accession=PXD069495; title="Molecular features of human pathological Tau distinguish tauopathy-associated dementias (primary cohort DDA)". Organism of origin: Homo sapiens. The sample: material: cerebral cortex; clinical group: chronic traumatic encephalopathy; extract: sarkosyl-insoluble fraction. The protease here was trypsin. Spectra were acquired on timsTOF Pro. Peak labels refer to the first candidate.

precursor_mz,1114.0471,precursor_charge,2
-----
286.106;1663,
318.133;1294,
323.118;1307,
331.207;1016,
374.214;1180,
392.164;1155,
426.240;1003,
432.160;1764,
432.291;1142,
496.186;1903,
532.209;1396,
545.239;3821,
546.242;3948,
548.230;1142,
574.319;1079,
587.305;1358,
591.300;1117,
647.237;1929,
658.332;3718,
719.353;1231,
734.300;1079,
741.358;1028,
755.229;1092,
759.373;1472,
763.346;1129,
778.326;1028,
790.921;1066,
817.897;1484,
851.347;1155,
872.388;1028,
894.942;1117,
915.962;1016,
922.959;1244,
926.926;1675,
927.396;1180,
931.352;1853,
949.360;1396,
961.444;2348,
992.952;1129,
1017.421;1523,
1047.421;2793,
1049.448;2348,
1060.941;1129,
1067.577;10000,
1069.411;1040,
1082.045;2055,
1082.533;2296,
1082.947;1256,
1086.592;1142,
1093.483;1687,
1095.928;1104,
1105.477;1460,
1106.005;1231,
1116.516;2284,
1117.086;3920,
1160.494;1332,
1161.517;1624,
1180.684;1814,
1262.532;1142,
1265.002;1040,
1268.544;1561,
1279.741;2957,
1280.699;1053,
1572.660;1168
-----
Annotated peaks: -
Top hit: no peptide assigned
Observed mass: 2226.080 Da